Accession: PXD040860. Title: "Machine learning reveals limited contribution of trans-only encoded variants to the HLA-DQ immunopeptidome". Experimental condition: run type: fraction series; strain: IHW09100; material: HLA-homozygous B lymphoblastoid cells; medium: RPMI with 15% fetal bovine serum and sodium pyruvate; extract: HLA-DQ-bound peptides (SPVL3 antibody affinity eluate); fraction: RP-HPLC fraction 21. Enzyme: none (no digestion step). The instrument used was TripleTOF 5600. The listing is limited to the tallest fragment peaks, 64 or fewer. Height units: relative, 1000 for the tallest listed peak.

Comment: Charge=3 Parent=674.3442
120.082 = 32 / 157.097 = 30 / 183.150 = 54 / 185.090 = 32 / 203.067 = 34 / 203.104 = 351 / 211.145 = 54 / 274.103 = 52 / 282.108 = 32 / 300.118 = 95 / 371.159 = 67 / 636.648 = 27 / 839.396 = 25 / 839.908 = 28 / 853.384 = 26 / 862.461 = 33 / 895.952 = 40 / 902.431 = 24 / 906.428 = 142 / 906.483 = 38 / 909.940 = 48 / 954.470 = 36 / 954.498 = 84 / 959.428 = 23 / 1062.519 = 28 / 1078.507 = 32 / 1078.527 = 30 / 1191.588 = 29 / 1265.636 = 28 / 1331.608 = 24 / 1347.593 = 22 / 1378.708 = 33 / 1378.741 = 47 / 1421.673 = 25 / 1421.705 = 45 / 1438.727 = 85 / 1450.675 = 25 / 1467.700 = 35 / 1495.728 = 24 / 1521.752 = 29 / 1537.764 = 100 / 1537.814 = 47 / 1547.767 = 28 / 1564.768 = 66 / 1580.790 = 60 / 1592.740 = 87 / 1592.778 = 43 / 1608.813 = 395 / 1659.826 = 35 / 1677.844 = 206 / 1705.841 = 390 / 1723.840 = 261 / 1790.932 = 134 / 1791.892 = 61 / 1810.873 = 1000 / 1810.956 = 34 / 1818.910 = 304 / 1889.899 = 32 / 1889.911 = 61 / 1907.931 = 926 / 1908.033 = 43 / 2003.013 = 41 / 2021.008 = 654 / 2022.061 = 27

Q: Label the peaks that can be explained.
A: imm. F = 120.082 | internal VG = 157.097 | a2+ = 183.150 | y2-H2O+ = 185.090 | internal SD = 203.067 | y2+ = 203.104 | b2+ = 211.145 | internal SDA = 274.103 | internal PSD-H2O = 282.108 | internal PSD = 300.118 | internal PSDA = 371.159 | y17+++ = 636.648 | b16++ = 909.940 | y17++ = 954.470 | y9+ = 1062.519 | y12-NH3+ = 1421.673 | y12+ = 1438.727 | y13+ = 1537.764 | y14+ = 1608.813 | a15+ = 1677.844 | b15+ = 1705.841 | y15+ = 1723.840 | a16+ = 1790.932 | y16+ = 1810.873 | b16+ = 1818.910 | y17-H2O+ = 1889.911 | y17+ = 1907.931 | precursor+ = 2021.008

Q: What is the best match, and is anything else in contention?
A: LPSDAVGYRQEREGFLPS
Est. probability: 0.99